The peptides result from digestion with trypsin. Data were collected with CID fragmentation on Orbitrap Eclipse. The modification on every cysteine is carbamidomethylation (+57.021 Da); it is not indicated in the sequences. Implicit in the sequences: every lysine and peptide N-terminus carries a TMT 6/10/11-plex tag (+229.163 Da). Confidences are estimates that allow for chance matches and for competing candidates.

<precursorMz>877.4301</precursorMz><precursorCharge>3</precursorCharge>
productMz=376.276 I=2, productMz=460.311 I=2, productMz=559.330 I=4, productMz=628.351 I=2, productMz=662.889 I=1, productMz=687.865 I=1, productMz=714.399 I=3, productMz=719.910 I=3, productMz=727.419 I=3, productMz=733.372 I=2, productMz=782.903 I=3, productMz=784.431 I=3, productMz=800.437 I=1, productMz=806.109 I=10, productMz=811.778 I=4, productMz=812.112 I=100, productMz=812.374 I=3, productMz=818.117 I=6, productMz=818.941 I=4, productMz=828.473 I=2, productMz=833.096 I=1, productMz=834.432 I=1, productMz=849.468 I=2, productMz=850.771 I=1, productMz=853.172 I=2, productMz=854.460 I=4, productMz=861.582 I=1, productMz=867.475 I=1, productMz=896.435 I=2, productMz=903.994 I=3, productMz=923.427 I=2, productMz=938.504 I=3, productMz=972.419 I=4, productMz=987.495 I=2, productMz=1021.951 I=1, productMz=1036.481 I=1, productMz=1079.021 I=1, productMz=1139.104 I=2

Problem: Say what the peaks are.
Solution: y_1 (376.276) | y_3²⁺ (460.311) | y_6²⁺ (662.889) | y_7²⁺ (719.910) | y_8²⁺ (784.431) | y_12²⁺ (1036.481) | b_3 (559.330) | b_6 (896.435) | y_9-H3PO4²⁺ (818.941) | y_10-H3PO4²⁺ (854.460) | y_11-H3PO4²⁺ (903.994) | y_12-H3PO4²⁺ (987.495) | b_4-H3PO4 (628.351) | b_5-H3PO4 (727.419) | b_14-H3PO4²⁺ (1079.021)

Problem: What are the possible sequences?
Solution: SIES(ph)VAS(ph)ENFEEWKK
Reliability: confident
Next best: none in contention

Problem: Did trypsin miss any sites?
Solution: 1 in total, after K14.

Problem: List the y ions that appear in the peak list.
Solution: y1, y3, y6, y7, y8 and y12.